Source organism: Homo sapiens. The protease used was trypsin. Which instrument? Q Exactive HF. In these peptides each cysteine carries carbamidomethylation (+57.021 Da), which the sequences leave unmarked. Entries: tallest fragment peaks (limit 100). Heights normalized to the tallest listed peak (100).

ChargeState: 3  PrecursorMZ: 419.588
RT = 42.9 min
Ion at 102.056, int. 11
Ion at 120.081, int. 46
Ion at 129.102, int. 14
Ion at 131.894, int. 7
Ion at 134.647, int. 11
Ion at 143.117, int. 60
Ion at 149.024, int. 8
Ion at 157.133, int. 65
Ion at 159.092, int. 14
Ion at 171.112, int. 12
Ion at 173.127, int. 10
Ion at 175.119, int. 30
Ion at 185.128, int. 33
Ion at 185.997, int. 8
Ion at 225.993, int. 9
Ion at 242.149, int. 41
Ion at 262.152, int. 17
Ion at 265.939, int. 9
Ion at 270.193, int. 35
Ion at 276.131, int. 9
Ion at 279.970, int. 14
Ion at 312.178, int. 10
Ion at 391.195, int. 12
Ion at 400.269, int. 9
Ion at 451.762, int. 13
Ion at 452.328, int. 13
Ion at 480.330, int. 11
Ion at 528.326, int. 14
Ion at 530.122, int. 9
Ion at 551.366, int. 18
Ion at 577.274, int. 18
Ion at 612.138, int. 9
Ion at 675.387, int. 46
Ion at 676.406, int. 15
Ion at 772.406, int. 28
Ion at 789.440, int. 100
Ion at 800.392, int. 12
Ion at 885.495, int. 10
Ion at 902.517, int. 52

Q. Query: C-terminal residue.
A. K, lysine.

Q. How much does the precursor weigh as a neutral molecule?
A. The expression (m/z − 1.00728) × 3 evaluates to 1255.742 Da.

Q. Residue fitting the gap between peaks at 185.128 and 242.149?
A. A residue mass of 57.021, that of glycine (G), matches the observed gap of 57.021.

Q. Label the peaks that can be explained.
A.
400.269 y3 +RPK
528.326 y4 +Q
675.387 y5 +F
789.440 y6 +N
902.517 y7 +I
451.762 y7^2
185.128 b2 +LA
242.149 b3 +G
129.102 y1-H2O
772.406 y6-NH3
885.495 y7-NH3
157.133 a2
143.117 internal-GI-CO
171.112 internal-GI
276.131 internal-FQ
120.081 immonium F

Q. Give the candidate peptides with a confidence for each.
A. LAGIINFQRPK (prob. 99%)